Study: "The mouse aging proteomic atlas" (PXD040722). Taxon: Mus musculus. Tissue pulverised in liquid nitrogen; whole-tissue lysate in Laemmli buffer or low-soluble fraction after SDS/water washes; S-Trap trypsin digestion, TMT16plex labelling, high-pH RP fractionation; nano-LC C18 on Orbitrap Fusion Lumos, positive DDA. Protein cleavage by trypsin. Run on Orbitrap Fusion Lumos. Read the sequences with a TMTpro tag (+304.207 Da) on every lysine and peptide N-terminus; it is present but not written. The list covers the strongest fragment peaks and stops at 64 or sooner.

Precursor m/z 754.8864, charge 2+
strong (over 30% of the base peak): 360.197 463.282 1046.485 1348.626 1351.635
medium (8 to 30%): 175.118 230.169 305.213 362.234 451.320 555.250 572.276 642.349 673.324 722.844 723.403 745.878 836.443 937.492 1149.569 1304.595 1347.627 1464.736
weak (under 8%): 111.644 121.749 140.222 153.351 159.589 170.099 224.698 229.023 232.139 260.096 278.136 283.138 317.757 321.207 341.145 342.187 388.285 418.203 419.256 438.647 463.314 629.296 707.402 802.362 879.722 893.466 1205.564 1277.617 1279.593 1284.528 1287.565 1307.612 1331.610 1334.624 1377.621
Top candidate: GTPFETPDQGR
Certainty: very high, 99%
Modifications: only the fixed ones
Chemical formula: C59[13C]7H102N16[15N]2O22
Monoisotopic mass: 1507.7592 Da
Precursor mass error: -0.6 ppm
Bonds covered: 8 of 10
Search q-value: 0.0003
Precursor neutral mass: 1507.758 Da
Order not fixed by the main ion series: P3-F4, P7-D8
Annotated peaks:
* 175.118 = y1 +R
* 232.139 = y2 +G
* 360.197 = y3 +Q
* 572.276 = y5 +PD
* 673.324 = y6 +T
* 802.362 = y7 +E
* 1046.485 = y9 +PF
* 362.234 = b1 +G
* 463.282 = b2 +T
* 707.402 = b4 +PF
* 836.443 = b5 +E
* 937.492 = b6 +T
* 1149.569 = b8 +PD
* 1277.617 = b9 +Q
* 342.187 = y3-H2O
* 555.250 = y5-NH3
* 745.878 = p-H2O++
* 341.145 = int PDQ
* 305.213 = whole tag